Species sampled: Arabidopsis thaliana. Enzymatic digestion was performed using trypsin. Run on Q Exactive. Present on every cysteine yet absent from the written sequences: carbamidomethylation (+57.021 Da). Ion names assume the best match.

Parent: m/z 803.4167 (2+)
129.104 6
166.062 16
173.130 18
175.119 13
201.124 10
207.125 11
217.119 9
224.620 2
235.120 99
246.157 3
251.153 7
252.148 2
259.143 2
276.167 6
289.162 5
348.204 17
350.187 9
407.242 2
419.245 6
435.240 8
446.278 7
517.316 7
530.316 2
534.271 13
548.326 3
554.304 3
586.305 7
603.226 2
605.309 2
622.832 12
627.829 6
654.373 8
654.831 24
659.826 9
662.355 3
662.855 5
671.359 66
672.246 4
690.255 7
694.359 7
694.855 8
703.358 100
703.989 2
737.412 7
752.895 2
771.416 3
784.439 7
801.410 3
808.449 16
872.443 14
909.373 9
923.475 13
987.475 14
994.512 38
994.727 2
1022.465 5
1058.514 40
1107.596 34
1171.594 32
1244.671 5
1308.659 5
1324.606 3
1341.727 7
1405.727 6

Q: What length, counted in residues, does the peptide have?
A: 15 residues in total.

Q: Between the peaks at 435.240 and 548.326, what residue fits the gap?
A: The interval measures 113.086 and matches leucine or isoleucine (L/I), residue mass 113.084.

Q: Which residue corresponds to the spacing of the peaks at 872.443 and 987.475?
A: The gap comes to 115.032. The residue that fits is aspartate (D), residue mass 115.027.

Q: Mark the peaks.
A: 175.12 -> y1, 276.17 -> y2, 446.28 -> y4, 517.32 -> y5, 654.37 -> y6, 801.41 -> y7, 872.44 -> y8, 987.48 -> y9, 1058.51 -> y10, 1171.59 -> y11, 586.31 -> y11^2, 1308.66 -> y12, 654.83 -> y12^2, 1405.73 -> y13, 703.36 -> y13^2, 752.90 -> y14^2, 201.12 -> b2, 435.24 -> b4, 548.33 -> b5, 259.14 -> y2-17, 737.41 -> y7-64, 808.45 -> y8-64, 923.48 -> y9-64, 994.51 -> y10-64, 1107.60 -> y11-64, 554.30 -> y11-64^2, 622.83 -> y12-64^2, 671.36 -> y13-64^2, 694.36 -> y13-18^2, 694.86 -> y13-17^2, 530.32 -> b5-18, 173.13 -> a2, 407.24 -> a4, 771.42 -> p-64^2, 207.13 -> PH-28 internal, 235.12 -> PH internal, 251.15 -> HL internal, 348.20 -> PHL internal, 419.25 -> PHLA internal, 534.27 -> PHLAD internal, 605.31 -> PHLADA internal

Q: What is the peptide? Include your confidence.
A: {"TVPHLADAM[Oxidation]HAAVTR": 0.99}

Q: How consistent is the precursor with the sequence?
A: Calculation gives m/z 803.4119, hence an error of +5.9 ppm.